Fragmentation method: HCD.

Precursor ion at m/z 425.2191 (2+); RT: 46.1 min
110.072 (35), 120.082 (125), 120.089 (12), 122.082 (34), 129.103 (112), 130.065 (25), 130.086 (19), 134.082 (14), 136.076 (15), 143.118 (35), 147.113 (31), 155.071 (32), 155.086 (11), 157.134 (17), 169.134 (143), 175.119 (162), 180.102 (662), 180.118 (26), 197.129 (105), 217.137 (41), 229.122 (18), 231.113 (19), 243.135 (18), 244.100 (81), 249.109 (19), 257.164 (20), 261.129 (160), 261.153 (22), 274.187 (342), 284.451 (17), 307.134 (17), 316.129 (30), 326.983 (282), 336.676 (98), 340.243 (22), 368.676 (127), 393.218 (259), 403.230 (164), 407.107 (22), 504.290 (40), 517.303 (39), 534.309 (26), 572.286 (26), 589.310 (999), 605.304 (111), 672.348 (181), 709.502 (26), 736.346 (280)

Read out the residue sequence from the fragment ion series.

The uncharged mass of the precursor at m/z 425.2191 (2+) is 848.424 Da.

Start at 19.018 (water plus a proton) and follow the y series from the C-terminus:
y1 175.119: +156.101 = R
y2 274.187: +99.068 = V
y3 403.230: +129.043 = E
y4 589.310: +186.080 = W
y5 736.346: +147.036 = M(+15.99)
How far from the last y ion to MH+? 113.08 = L/I

Answer: the peptide is LM[Oxidation]WEVR, with calculated mass 848.421 Da. These steps cannot tell L from I.

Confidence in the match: 0.99
Matched peaks:
* 175.12 = y1
* 197.13 = b2-64
* 257.16 = y2-17
* 261.13 = b2
* 274.19 = y2
* 316.13 = internal WE
* 336.68 = y5-64^2
* 368.68 = y5^2
* 393.22 = parent-64^2
* 403.23 = y3
* 572.29 = y4-17
* 589.31 = y4
* 672.35 = y5-64
* 736.35 = y5